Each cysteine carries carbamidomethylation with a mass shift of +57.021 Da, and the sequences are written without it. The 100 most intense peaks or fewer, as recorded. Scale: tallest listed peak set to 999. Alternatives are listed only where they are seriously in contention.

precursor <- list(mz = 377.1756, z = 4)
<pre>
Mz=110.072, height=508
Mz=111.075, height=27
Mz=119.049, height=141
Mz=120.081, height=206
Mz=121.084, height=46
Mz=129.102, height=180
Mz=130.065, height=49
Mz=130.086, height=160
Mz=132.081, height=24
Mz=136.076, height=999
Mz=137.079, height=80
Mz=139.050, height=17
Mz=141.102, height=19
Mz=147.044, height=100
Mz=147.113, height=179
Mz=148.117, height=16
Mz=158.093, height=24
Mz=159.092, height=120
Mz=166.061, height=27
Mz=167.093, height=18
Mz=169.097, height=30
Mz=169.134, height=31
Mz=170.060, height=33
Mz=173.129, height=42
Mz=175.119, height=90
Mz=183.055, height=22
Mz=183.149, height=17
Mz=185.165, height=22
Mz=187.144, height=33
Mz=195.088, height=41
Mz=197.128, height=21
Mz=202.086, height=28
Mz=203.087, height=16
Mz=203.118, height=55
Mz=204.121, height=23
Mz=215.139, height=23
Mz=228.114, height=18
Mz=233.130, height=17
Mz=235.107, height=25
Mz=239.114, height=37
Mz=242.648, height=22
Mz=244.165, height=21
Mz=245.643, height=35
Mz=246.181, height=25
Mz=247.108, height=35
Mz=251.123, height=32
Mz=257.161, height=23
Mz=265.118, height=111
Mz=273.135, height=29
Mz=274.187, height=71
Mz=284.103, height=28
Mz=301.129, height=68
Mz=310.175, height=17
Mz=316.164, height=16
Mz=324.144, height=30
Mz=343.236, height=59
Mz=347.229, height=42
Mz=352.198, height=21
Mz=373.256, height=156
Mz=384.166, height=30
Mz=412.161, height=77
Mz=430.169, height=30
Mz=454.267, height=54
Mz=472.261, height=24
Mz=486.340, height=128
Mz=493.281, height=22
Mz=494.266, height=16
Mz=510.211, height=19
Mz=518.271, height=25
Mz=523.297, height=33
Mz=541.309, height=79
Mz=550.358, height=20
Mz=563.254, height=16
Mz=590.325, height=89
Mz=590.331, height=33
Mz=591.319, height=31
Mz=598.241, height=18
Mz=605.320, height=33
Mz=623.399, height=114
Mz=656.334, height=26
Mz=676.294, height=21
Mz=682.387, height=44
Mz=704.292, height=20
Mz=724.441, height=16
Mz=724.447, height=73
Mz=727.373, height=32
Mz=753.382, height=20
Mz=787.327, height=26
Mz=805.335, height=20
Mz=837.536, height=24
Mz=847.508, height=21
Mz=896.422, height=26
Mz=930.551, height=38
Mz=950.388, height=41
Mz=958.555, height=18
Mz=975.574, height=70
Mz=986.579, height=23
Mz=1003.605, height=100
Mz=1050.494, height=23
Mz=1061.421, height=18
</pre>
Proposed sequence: YEYHWADGHTVK
Est. probability: 99%
Modified residues: none
Elemental formula: C70H92N18O20
Intensity explained: 50%
Bond coverage: 7 of 11
Precursor neutral mass: 1504.673 Da
Peak identities: 136.08 is immonium Y; 110.07 is immonium H; 129.10 is y1-18; 147.11 is y1; 130.09 is y1-17; 159.09 is immonium W; 265.12 is a2; 137.08 is immonium Y 13C; 541.31 is y5; 412.16 is EYH-18 internal; 301.13 is YH internal; 347.23 is y3; 195.09 is GH internal; 239.11 is HT internal; 523.30 is y5-18; 727.37 is y7; 430.17 is EYH internal; 324.14 is HW internal; 273.14 is YH-28 internal; 111.08 is immonium H 13C; 896.42 is y8-17; 656.33 is y6; 246.18 is y2; 242.65 is y4^2; 510.21 is HWAD internal; 167.09 is GH-28 internal; 148.12 is y1 13C

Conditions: Organisms in this study: Spodoptera frugiperda and Trichoplusia ni. Sample details: strain: Sf21; material: cells; extract: tryptic peptides, high pH reversed-phase prefractionated; method: MaxQuant Andromeda peak list, HCD FTMS. Digested with trypsin. Note that fragments of known charge are reported as if singly charged.